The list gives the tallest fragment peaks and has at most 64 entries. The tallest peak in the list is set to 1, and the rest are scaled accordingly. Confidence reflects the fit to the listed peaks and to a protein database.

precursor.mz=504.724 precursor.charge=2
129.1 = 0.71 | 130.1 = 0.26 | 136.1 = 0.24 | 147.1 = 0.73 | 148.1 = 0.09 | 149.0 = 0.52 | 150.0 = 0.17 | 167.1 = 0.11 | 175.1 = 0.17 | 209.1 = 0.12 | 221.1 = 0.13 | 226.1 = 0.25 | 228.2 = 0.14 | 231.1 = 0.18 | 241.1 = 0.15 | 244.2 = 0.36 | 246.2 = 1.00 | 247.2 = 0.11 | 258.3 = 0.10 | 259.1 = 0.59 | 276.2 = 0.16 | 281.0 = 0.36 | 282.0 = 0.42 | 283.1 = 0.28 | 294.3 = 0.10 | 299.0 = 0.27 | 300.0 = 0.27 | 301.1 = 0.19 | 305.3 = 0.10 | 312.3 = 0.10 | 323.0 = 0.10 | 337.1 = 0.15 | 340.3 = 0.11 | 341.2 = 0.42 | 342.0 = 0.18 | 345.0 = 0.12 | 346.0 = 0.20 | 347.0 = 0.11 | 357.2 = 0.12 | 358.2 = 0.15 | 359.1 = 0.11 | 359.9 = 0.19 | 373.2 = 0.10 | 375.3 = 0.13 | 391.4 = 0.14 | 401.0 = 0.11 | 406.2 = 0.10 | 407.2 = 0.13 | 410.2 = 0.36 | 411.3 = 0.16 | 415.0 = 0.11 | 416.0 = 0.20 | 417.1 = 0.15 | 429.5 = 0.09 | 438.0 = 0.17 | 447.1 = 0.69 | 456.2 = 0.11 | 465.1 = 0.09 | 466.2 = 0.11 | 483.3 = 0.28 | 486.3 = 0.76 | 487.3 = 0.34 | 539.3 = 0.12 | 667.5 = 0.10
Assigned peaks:
147.1: y1 +K
129.1: y1-H2O
410.2: y4-H3PO4
539.3: y5-H3PO4
483.3: b4-H2O
226.1: b2-H2O or y2-H2O
244.2: y2 or b2
667.5: y6-H3PO4 or b6-H3PO4
Best hit: ENKEPS(ph)PK
Estimated probability: 99%
Other candidates: none found
PTMs: phosphorylation on S6
Formula: C39H66N11O18P
Matched intensity: 20%
From protein: Unconventional myosin-IXa (Myo9a, Q8C170)
Residues: 1827-1834

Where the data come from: Sample source (organism): Mus musculus. The instrument was Orbitrap Fusion Lumos. Expect fragment mass errors of up to 0.5 m/z.